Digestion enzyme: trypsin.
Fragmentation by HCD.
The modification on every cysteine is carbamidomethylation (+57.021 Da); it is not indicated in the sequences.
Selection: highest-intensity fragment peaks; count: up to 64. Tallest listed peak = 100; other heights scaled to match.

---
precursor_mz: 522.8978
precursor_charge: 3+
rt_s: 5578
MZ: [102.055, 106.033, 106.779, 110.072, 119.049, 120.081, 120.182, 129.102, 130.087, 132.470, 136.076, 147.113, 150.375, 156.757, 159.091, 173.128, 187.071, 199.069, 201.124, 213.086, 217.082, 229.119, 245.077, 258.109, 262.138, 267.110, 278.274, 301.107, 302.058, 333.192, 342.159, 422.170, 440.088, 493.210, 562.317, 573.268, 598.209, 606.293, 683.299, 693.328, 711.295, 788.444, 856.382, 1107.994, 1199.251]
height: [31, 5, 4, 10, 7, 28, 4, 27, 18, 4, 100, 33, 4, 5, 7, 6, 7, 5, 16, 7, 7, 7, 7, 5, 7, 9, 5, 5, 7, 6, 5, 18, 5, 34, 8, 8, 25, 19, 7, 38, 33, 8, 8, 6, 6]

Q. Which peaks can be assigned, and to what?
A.
| m/z | ion |
|---|---|
| 147.11 | y1 +K |
| 262.14 | y2 +D |
| 422.17 | y3 +C |
| 493.21 | y4 +A |
| 606.29 | y5 +I |
| 693.33 | y6 +S |
| 856.38 | y7 +Y |
| 267.11 | b2 +HE |
| 598.21 | b5 +SEN[+0.9840] |
| 711.30 | b6 +L |
| 573.27 | b10++ |
| 129.10 | y1-H2O |
| 130.09 | y1-NH3 |
| 683.30 | a6 |
| 173.13 | int SI-CO |
| 199.07 | int ES-H2O |
| 201.12 | int SI |
| 217.08 | int ES |
| 229.12 | int N[+0.9840]L |
| 245.08 | int EN[+0.9840] |
| 102.06 | imm E |
| 110.07 | imm H |
| 136.08 | imm Y |

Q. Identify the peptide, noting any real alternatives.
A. {"HESEN[+0.9840]LYSIACDK": 0.99}